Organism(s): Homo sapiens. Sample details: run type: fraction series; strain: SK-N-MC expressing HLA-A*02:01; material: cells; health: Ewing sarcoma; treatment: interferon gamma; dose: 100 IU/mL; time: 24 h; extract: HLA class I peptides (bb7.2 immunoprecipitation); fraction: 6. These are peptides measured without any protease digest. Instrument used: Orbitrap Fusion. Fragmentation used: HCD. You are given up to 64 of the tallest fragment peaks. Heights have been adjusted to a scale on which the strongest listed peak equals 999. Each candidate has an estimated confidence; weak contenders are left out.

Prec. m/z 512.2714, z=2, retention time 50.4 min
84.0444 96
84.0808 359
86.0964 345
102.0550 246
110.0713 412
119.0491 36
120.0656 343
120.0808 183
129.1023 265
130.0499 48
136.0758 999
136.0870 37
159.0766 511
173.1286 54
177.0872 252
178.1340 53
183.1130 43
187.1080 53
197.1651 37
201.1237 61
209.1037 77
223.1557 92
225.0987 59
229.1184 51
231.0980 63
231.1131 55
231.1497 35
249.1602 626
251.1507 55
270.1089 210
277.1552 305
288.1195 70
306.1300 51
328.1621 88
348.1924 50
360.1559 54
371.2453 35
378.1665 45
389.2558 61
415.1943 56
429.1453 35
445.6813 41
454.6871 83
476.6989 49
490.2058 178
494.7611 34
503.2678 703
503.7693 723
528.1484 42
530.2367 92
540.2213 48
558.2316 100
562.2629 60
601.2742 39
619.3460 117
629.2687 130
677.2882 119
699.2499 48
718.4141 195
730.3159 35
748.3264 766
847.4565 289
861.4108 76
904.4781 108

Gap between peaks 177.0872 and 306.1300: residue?
Between the peaks lies a gap of 129.0428, matching glutamate (E), for which the residue mass is 129.0426.

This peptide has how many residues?
It contains 9 residues.

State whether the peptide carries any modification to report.
No modification to report.

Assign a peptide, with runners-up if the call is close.
KLFTEVEGT
Match confidence: 0.99

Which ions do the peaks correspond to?
503.7693  prec-H2O^2 M+1
503.2678  prec-H2O^2
159.0766  y2-H2O
84.0808  imm K-NH3
86.0964  imm L/I
120.0656  y1
847.4565  b7
177.0872  y2
102.0550  y1-H2O
718.4141  b6
120.0808  imm F
619.3460  b5
904.4781  b8
84.0444  imm E-H2O
288.1195  y3-H2O
389.2558  b3
360.1559  internal-FTE-H2O
306.1300  y3
378.1665  internal-FTE
371.2453  b3-H2O

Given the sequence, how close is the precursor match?
Expected m/z 512.2715; deviation -0.2 ppm.

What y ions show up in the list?
y1, y2 and y3.

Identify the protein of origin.
DNA-directed RNA polymerase II subunit RPB7 (POLR2G, P62487), residues 29 to 37.

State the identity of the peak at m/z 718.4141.
The signal at m/z 718.4141 is annotated b6: the first 6 residues (KLFTEV), charge 1+.